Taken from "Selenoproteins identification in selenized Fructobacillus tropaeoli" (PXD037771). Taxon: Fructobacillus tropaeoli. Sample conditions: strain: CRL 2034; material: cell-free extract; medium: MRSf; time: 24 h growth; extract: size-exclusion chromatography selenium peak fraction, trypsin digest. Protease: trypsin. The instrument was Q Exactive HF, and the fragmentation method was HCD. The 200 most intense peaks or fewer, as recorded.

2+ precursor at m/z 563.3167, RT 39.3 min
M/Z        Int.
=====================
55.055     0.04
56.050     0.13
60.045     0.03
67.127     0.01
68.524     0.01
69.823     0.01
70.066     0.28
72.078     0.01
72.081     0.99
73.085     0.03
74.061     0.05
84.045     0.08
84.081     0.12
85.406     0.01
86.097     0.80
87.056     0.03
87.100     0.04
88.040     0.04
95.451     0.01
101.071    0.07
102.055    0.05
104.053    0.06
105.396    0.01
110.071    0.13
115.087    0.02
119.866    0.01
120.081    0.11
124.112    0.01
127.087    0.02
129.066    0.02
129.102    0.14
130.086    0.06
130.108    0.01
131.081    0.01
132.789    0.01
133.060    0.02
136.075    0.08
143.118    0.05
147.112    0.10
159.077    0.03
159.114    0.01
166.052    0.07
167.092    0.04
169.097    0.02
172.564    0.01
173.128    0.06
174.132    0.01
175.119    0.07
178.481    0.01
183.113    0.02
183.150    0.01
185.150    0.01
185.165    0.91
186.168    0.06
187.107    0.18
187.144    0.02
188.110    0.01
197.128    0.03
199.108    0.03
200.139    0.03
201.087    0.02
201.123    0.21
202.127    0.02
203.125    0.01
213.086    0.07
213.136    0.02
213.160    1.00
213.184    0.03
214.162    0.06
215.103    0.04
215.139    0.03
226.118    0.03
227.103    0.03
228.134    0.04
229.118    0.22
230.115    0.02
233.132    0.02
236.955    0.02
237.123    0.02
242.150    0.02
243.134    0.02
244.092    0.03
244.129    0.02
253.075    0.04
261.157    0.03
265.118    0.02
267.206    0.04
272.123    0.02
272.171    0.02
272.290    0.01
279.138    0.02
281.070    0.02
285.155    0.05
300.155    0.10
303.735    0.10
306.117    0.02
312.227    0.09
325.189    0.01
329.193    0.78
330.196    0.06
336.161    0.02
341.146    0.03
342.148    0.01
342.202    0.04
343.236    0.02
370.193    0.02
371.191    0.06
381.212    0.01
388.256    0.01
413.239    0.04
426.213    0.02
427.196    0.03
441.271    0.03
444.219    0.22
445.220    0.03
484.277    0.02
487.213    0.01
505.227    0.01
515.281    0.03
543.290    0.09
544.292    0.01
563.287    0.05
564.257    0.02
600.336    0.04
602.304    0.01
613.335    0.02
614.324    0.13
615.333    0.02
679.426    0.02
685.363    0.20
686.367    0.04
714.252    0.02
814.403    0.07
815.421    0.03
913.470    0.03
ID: VLVEAAVN[Deamidated]GPR (99%)
Elemental formula: C49H84N14O16
Error: -0.1 ppm
Intensity explained: 70%
Taxon: Fructobacillus tropaeoli
Order not fixed by the main ion series: V1-L2
What each peak is:
70.066	imm(P)
72.081	imm(V)
73.085	imm(V) 13C
84.045	imm(E-H2O)
86.097	imm(L/I)
87.100	imm(L/I) 13C
102.055	imm(E)
175.119	y1
185.165	a2
186.168	a2 13C
187.107	int VN[Deamidated]-CO
188.110	int VN[Deamidated]-CO 13C
201.087	int EA
201.123	int VE-CO
202.127	int VE-CO 13C
213.160	b2
214.162	b2 13C
215.103	int VN[Deamidated]
229.118	int VE
242.150	int AAV
272.123	int EAA
272.171	y2
300.155	int VEA
312.227	b3
329.193	y3
330.196	y3 13C
342.202	int LVE
371.191	int VEAA
413.239	int LVEA
427.196	y4-NH3
441.271	b4
444.219	y4
445.220	y4 13C
543.290	y5
544.292	y5 13C
614.324	y6
615.333	y6 13C
685.363	y7
686.367	y7 13C
814.403	y8
913.470	y9